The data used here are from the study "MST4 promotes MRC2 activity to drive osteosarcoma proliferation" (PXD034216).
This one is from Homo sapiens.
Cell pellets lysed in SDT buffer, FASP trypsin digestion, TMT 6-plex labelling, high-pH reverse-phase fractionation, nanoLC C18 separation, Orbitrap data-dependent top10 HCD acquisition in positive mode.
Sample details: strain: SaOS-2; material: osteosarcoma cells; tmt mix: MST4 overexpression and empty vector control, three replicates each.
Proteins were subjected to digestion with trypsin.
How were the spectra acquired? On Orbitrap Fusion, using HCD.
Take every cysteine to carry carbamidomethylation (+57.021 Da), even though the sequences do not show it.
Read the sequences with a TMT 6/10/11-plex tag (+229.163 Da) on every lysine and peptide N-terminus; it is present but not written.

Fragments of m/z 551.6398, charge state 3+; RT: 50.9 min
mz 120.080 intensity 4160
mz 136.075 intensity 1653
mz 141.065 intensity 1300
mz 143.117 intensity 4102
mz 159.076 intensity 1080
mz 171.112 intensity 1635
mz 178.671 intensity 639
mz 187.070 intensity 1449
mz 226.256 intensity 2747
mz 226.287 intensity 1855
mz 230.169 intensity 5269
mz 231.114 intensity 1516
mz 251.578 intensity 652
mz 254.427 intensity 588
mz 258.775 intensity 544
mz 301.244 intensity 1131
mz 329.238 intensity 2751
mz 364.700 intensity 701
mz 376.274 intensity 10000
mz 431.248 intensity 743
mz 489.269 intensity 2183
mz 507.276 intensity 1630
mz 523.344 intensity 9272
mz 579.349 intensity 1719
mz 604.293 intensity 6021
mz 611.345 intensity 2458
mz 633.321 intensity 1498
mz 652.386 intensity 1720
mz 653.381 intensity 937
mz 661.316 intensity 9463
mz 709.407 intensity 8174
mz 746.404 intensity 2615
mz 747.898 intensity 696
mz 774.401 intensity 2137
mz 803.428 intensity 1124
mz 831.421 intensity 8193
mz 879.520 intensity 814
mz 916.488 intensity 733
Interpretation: VCN(deam)GIGIGEFK
ID confidence: secure, 99%
Elemental formula: C68[13C]8H123N15[15N]2O21S; Cleavages seen: 10 of 10; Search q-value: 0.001; Protein: Epidermal growth factor receptor (EGFR, P00533); Organism: Homo sapiens; Measured neutral mass: 1651.898 Da; Order not shown by the fragments: none
Peak assignments: 120.080 Imm-F | 143.117 internal GI-CO | 159.076 internal GE-CO | 171.112 internal GI | 187.070 internal GE | 230.169 tag ion | 301.244 a1 | 329.238 b1 | 376.274 y1 | 489.269 b2 | 523.344 y2 | 604.293 b3 | 633.321 a4 | 652.386 y3 | 661.316 b4 | 709.407 y4 | 746.404 a5 | 774.401 b5 | 803.428 a6 | 831.421 b6 | 879.520 y6